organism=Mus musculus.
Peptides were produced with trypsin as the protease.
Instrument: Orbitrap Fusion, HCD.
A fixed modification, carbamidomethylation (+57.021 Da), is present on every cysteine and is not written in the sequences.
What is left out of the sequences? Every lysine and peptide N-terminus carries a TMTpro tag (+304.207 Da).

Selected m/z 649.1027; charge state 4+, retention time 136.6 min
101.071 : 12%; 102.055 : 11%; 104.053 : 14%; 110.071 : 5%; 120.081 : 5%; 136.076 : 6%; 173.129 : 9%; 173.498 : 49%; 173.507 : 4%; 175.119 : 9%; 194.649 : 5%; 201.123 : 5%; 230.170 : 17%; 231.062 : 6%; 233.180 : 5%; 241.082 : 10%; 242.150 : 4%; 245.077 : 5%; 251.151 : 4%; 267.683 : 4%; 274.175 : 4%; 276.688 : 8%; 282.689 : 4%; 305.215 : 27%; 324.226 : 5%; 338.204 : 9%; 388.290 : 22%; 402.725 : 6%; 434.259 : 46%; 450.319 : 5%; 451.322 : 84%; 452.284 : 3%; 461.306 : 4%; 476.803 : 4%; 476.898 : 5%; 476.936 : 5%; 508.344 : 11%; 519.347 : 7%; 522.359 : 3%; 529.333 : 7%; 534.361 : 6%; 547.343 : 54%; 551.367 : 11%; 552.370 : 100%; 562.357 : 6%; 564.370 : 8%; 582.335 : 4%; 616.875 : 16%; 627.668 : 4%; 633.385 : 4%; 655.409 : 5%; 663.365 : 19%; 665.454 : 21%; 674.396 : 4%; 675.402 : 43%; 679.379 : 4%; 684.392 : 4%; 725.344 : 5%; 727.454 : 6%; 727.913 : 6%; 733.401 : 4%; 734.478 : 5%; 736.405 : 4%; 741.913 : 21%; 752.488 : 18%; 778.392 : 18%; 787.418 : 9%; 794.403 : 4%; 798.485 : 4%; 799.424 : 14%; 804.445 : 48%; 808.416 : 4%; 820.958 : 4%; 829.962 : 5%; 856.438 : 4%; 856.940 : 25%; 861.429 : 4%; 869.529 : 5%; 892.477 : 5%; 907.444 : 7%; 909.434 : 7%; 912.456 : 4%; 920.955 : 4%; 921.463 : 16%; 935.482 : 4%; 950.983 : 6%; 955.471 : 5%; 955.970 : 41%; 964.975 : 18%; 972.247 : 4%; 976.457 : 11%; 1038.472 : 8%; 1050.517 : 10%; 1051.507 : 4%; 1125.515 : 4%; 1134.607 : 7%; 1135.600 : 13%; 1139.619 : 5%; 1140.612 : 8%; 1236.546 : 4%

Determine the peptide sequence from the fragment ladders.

Precursor neutral mass is 2592.382 Da (m/z 649.1027, charge state 4+).

y series, reading in from the C-terminus, initial value water plus a proton (19.018):
y1 451.322: +432.304 = K(+304.21)
y2 552.370: +101.048 = T
y3 665.454: +113.084 = L/I
y4 752.488: +87.034 = S
Gap between the last y ion and the whole peptide (MH+): 1840.90 = residues left unassigned

For the b series, read from the N-terminus and start from a proton (1.007):
b1 434.259: +433.252 = E with the terminal +304.21
b2 547.343: +113.084 = L/I
b3 675.402: +128.059 = Q
b4 804.445: +129.043 = E
b5 935.482: +131.037 = M
b6 1050.517: +115.035 = D

Given the precursor mass, the b ion at 1050.517 and the y ion at 752.488 break bonds that are 791.39 apart: residues left unassigned

From these steps alone: ELQEMD[gap 791.39]SLTK. L = Leu or Ile.

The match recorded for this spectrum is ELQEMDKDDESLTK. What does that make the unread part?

K(tmtpro)DDE weighs 791.399, for the gap of 791.39.
Calculated mass 2592.377 Da; observed 2592.382 Da.

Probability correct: 99%
Assignments: 552.370 -> y2, 451.322 -> y1, 547.343 -> b2, 804.445 -> b4, 434.259 -> b1, 675.402 -> b3, 955.970 -> b11-H2O++, 305.215 -> intact tag, 856.940 -> b9++, 741.913 -> b7++, 665.454 -> y3, 663.365 -> int. DKD, 752.488 -> y4, 778.392 -> int. DKDD, 964.975 -> b11++, 921.463 -> b10++, 104.053 -> immonium M, 799.424 -> b8++, 101.071 -> immonium Q, 102.055 -> immonium E, 1050.517 -> b6, 787.418 -> b4-NH3, 173.129 -> int. SL-CO, 276.688 -> y2++, 529.333 -> b2-H2O, 519.347 -> a2, 231.062 -> int. DD, 534.361 -> y2-H2O, 829.962 -> y9++, 245.077 -> int. DE, 324.226 -> y3-H2O++, 201.123 -> int. SL, 734.478 -> y4-H2O, 794.403 -> int. MDKD, 242.150 -> int. LQ, 733.401 -> b7-NH3++, 820.958 -> y9-H2O++, 935.482 -> b5, 679.379 -> int. MDK, 267.683 -> y2-H2O++, 912.456 -> b10-H2O++